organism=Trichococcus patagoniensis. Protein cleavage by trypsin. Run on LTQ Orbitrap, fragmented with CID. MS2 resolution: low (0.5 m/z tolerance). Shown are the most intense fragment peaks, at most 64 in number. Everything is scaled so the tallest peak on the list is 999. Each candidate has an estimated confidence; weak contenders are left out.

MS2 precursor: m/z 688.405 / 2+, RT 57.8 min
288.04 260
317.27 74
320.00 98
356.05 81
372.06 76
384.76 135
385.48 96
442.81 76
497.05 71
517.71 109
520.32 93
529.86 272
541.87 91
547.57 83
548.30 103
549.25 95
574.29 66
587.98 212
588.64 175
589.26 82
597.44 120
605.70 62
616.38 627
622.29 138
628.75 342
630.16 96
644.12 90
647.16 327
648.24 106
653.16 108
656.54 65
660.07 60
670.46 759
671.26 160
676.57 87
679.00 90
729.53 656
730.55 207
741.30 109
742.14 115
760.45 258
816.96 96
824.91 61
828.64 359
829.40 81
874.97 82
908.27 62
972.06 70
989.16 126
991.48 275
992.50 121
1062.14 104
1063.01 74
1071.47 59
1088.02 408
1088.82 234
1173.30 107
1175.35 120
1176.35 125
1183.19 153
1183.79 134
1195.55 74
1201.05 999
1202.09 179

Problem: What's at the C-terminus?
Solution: Arginine, written R.

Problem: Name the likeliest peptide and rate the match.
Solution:
#1 SILAYVLDNVLR (prob. 99%)

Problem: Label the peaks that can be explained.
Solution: y2 288.04, b4 385.48, a5 520.32, b5 548.30, y10++ 588.64, y5 616.38, b6 647.16, b6 13C 648.24, y6 729.53, y6 13C 730.55, b7 760.45, y7 828.64, y8 991.48, y8 13C 992.50, b10-NH3 1071.47, b11-H2O 1183.79

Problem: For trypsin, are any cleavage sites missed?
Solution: No missed cleavages.